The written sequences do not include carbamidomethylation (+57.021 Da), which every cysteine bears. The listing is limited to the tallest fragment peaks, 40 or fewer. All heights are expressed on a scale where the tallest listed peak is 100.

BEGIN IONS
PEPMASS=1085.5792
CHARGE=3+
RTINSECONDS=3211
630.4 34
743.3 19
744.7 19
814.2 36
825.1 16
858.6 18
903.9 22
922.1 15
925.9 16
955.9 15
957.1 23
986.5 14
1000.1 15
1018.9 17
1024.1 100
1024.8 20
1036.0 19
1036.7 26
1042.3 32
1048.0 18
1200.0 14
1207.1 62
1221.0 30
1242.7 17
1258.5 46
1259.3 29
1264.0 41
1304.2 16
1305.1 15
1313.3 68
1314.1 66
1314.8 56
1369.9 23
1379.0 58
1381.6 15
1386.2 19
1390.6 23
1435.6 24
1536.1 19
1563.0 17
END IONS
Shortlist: {"IAAENETINLDVKEVQTKWEEAIPCLLK": "very strong"}
Formula: C144H236N36O47S | Precursor error: +7.8 ppm | Backbone bonds with an ion: 12 of 27 | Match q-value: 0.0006 | From protein: Phosphoribosylformylglycinamidine synthase subunit PurL (purL, A0A2T5IIH5) | Residues: 712-739 | Neutral mass: 3253.716 Da
Marked peaks: 630.4 -> y_5, 743.3 -> y_6, 814.2 -> y_7, 1258.5 -> y_10, 986.5 -> y_16++, 1036.0 -> y_17++, 1207.1 -> y_20++, 1264.0 -> y_21++, 1379.0 -> y_23++, 1435.6 -> y_24++, 1536.1 -> y_26++, 1024.1 -> y_26+++, 1048.0 -> y_27+++, 1221.0 -> b_21++, 1313.3 -> b_23++, 925.9 -> b_17-H2O++, 1304.2 -> b_23-H2O++

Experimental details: Material from Trichococcus patagoniensis was analysed. Recorded for this sample: strain: DSM 18806T; material: cells; treatment: growth at 30 °C; extract: French press lysate, in-gel tryptic digest; fraction: gel slice a. Protease for the digest: trypsin. The instrument in this experiment was LTQ Orbitrap; ions were fragmented by CID. Fragment m/z values are accurate only to about 0.5.